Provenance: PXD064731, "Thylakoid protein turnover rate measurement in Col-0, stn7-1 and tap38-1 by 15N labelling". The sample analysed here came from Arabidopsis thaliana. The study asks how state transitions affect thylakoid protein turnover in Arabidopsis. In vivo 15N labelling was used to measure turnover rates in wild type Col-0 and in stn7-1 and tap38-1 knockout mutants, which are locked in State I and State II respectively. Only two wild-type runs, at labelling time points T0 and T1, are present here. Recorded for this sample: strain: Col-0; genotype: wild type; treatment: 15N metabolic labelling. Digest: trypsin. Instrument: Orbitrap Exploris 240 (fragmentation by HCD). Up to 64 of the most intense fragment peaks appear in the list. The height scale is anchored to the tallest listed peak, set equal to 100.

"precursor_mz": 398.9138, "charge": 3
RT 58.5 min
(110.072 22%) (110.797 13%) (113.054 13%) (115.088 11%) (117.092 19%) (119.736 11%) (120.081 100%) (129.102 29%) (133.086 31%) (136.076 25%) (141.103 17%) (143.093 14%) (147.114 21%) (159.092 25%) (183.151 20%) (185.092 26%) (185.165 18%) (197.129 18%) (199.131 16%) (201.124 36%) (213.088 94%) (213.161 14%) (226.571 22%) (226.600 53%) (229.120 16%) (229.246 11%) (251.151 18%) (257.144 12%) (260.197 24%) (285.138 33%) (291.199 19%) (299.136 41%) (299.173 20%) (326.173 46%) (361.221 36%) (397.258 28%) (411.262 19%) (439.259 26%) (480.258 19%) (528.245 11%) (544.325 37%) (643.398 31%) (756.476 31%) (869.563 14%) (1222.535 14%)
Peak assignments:
- 147.114: y1 +K
- 260.197: y2 +L
- 397.258: y3 +H
- 199.131: y3^2
- 544.325: y4 +F
- 643.398: y5 +V
- 756.476: y6 +L
- 869.563: y7 +I
- 361.221: y9^3 +PD
- 326.173: b3 +LPD
- 439.259: b4 +I
- 129.102: y1-H2O
- 183.151: a2
- 411.262: a4
- 110.072: imm H
- 120.081: imm F
Putative peptide: LPDILVFHLK
ID confidence: almost certain, 99%
Mods: none | Bonds covered: 8 of 9 | Measured neutral mass: 1193.720 Da